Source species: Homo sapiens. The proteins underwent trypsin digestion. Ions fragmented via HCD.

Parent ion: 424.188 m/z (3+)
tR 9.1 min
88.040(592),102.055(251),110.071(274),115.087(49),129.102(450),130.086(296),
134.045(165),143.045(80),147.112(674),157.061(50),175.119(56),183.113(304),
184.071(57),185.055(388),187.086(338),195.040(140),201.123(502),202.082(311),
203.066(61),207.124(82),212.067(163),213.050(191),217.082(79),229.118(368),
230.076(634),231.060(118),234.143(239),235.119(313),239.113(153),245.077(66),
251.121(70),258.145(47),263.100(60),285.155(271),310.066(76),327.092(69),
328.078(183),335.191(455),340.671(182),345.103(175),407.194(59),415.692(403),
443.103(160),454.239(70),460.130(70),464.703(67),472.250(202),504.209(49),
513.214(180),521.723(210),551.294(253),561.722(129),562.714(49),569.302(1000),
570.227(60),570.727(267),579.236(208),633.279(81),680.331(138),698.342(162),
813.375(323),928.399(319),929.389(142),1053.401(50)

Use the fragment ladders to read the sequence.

Since the precursor at m/z 424.188 has charge 3+, its neutral mass is 1269.542 Da.

y ions: C-terminus first, starting mass water plus a proton (19.018):
y1 147.112: +128.094 = K
y2 234.143: +87.031 = S
y3 335.191: +101.048 = T
y4 472.250: +137.059 = H
y5 569.302: +97.052 = P
y6 698.342: +129.040 = E
y7 813.375: +115.033 = D
y8 928.399: +115.024 = D
What remains between the final y ion and the whole peptide (MH+)? 342.15 = an unresolved gap

So far the sequence reads <342.15>DDEPHTSK, with masses in place of the unread parts.

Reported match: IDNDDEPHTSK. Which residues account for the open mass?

342.15: IDN, 342.154 by calculation
The peptide's calculated mass is 1269.547 Da.

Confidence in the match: almost certain
Ion assignments: 147.112 [y1], 234.143 [y2], 335.191 [y3], 472.250 [y4], 569.302 [y5], 285.155 [y5^2+], 698.342 [y6], 813.375 [y7], 407.194 [y7^2+], 928.399 [y8], 464.703 [y8^2+], 521.723 [y9^2+], 579.236 [y10^2+], 229.118 [b2], 129.102 [y1-H2O], 130.086 [y1-NH3], 454.239 [y4-H2O], 551.294 [y5-H2O], 680.331 [y6-H2O], 340.671 [y6-H2O^2+], 513.214 [y9-NH3^2+], 570.227 [y10-H2O^2+], 570.727 [y10-NH3^2+], 201.123 [a2], 202.082 [int DN-CO], 203.066 [int DD-CO], 207.124 [int PH-CO], 217.082 [int DE-CO], 230.076 [int DN], 231.060 [int DD], 235.119 [int PH], 239.113 [int HT], 245.077 [int DE], 345.103 [int DND], 460.130 [int DNDD], 88.040 [imm. D], 102.055 [imm. E], 110.071 [imm. H]